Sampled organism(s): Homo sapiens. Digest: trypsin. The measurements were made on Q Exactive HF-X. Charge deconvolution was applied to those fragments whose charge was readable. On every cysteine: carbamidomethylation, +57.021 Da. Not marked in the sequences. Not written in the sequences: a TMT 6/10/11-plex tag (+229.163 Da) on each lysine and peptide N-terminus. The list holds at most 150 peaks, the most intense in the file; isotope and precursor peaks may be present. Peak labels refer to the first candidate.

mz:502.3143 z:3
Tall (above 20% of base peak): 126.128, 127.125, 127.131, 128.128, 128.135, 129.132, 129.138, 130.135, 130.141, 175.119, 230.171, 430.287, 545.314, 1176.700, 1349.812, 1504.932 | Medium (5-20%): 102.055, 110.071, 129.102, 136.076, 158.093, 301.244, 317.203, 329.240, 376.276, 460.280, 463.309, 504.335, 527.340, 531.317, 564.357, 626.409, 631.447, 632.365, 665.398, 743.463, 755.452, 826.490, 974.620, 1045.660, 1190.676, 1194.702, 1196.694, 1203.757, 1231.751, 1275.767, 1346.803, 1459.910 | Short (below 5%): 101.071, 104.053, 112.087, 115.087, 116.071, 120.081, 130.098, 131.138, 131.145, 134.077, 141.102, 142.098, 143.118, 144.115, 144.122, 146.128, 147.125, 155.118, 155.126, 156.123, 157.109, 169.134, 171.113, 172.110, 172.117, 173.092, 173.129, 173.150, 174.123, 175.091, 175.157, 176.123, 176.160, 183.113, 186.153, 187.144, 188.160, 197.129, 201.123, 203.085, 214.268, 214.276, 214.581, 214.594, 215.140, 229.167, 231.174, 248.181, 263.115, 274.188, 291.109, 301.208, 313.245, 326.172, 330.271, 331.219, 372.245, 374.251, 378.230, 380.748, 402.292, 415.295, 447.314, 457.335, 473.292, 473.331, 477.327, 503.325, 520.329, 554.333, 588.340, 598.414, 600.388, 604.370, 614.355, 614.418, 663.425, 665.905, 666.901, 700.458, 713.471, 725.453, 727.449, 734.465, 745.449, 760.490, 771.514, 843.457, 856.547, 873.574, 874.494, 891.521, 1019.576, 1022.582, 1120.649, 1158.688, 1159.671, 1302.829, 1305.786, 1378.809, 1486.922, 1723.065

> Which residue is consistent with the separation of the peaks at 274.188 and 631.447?
A difference of 357.259 is observed; it matches lysine (K) with a TMT 6/10/11-plex tag, residue mass 357.258.

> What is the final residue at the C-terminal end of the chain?
The residue is arginine (R).

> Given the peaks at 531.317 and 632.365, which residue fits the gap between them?
A residue mass of 101.048, that of threonine (T), matches the observed gap of 101.048.

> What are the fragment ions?
175.12: y1, 274.19: y2, 631.45: y3, 760.49: y4, 380.75: y4++, 873.57: y5, 974.62: y6, 1045.66: y7, 1176.70: y8, 329.24: b1, 460.28: b2, 531.32: b3, 632.37: b4, 745.45: b5, 874.49: b6, 1231.75: b7, 157.11: y1-H2O, 158.09: y1-NH3, 614.42: y3-NH3, 743.46: y4-NH3, 856.55: y5-NH3, 1158.69: y8-H2O, 1159.67: y8-NH3, 614.36: b4-H2O, 301.24: a1, 604.37: a4, 1203.76: a7, 1504.93: prec, 102.06: Imm-E, 104.05: Imm-M, 112.09: Imm-R-NH3, 230.17: whole tag, 126.13: tag reporter, 127.13: tag reporter, 127.13: tag reporter, 128.13: tag reporter, 128.14: tag reporter, 129.13: tag reporter, 129.14: tag reporter, 130.14: tag reporter, 130.14: tag reporter, 131.14: tag reporter, 131.15: tag reporter, 176.12: y1 isotope, 231.17: whole tag isotope

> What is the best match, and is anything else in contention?
1. VMATIEKVR (very strong)

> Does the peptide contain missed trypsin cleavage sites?
1 altogether: after K7.

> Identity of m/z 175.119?
The ion y1 accounts for m/z 175.119: the last residue (R), charge 1+.

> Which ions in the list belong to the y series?
y1, y2, y3, y4, y5, y6, y7 and y8.

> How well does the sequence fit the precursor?
With a calculated m/z of 502.3144, the error comes to -0.1 ppm.